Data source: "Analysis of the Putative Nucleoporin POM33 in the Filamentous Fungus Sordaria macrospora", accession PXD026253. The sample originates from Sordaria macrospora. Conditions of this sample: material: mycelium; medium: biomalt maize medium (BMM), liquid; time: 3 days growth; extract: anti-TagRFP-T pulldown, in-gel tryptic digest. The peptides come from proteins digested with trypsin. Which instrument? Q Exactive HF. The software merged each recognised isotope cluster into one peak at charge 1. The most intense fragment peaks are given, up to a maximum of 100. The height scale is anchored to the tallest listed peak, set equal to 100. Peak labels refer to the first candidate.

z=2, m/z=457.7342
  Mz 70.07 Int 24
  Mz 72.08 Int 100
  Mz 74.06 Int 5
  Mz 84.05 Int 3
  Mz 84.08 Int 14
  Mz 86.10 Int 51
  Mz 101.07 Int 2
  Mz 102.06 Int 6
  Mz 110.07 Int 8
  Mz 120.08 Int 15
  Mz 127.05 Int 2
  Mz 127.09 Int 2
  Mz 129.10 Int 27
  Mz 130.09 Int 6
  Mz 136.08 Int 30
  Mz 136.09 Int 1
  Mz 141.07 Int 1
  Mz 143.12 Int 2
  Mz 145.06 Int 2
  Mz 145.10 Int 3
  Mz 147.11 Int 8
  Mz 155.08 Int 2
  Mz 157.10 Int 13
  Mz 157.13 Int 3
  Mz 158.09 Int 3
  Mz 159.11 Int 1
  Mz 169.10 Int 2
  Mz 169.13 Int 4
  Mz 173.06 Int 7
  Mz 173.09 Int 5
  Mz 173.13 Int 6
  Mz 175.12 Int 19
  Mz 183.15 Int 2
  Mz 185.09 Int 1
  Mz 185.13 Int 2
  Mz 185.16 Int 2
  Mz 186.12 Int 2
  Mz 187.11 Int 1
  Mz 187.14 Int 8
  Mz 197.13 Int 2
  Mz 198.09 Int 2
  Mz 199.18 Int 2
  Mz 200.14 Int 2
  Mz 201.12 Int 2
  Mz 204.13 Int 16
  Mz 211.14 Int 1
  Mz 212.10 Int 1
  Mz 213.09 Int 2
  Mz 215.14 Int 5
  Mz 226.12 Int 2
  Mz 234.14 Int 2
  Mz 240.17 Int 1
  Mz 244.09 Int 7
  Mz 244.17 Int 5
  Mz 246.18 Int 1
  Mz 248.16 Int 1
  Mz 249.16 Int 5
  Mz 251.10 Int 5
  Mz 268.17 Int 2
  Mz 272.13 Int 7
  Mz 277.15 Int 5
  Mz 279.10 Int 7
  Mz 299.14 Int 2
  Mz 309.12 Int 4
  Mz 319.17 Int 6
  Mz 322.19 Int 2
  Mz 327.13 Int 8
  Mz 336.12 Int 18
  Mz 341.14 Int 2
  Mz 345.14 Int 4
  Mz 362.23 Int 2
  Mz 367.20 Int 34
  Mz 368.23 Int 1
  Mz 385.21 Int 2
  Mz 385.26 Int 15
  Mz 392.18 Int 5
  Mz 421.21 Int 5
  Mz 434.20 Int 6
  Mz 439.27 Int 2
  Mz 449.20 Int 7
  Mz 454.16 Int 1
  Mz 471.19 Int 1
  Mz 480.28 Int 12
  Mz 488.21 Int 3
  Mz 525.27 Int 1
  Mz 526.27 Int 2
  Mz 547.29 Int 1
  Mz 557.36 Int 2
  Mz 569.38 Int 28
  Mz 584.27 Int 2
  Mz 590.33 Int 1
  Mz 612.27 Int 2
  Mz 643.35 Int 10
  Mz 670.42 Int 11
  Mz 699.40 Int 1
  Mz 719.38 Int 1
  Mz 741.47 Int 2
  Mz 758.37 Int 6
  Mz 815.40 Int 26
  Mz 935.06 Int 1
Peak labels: 147.11 is y1 +K | 204.13 is y2 +G | 367.20 is y3 +Y | 480.28 is y4 +L | 643.35 is y5 +Y | 758.37 is y6 +D | 815.40 is y7 +G | 157.10 is b2 +VG | 272.13 is b3 +D | 130.09 is y1-NH3 | 186.12 is y2-H2O | 187.11 is y2-NH3 | 129.10 is a2 | 145.06 is int. GD-CO | 173.06 is int. GD | 249.16 is int. YL-CO | 251.10 is int. DY-CO | 277.15 is int. YL | 279.10 is int. DY | 336.12 is int. GDY | 392.18 is int. DYL | 449.20 is int. GDYL | 72.08 is imm(V) | 84.08 is imm(K-NH3) | 86.10 is imm(L/I) | 136.08 is imm(Y)
Candidates, best first:
* VGDYLYGK (0.99)
PTMs: none | Formula: C43H63N9O13 | Calculated mass: 913.4545 Da | Cleavages seen: 7 of 7 | Protein's organism: Sordaria macrospora | Precursor neutral mass: 913.454 Da | Residues whose order the peaks leave open: none